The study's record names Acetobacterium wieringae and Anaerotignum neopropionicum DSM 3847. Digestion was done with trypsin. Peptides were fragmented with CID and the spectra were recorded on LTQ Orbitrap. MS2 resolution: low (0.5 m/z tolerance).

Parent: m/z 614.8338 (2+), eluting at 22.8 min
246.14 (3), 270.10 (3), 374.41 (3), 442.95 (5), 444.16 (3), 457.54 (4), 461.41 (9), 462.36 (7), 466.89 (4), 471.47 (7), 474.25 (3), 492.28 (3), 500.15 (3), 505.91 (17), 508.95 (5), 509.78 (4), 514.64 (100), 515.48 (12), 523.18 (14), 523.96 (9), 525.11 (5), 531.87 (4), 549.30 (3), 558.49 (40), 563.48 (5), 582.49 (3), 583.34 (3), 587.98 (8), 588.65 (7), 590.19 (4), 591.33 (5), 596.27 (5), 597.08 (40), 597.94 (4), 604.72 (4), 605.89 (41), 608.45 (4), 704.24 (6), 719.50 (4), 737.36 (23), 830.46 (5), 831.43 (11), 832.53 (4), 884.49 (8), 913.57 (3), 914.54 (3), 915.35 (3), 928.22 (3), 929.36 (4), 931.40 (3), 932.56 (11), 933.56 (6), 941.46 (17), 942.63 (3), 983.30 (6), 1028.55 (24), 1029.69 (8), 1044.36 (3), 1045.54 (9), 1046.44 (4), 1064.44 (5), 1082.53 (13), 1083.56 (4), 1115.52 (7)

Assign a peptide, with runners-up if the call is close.
LSSGFEFSKVK
P(correct): 99%

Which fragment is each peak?
246.14 (y2), 270.10 (b3-H2O), 461.41 (y4), 474.25 (b5-H2O), 492.28 (b5), 505.91 (y9-H2O^2), 514.64 (y9^2), 558.49 (y10^2), 591.33 (y5-NH3), 605.89 (p-H2O^2), 608.45 (y5), 737.36 (y6), 884.49 (y7), 941.46 (y8), 942.63 (y8 iso1), 1028.55 (y9), 1029.69 (y9 iso1), 1064.44 (b10-H2O), 1082.53 (b10), 1083.56 (b10 iso1), 1115.52 (y10)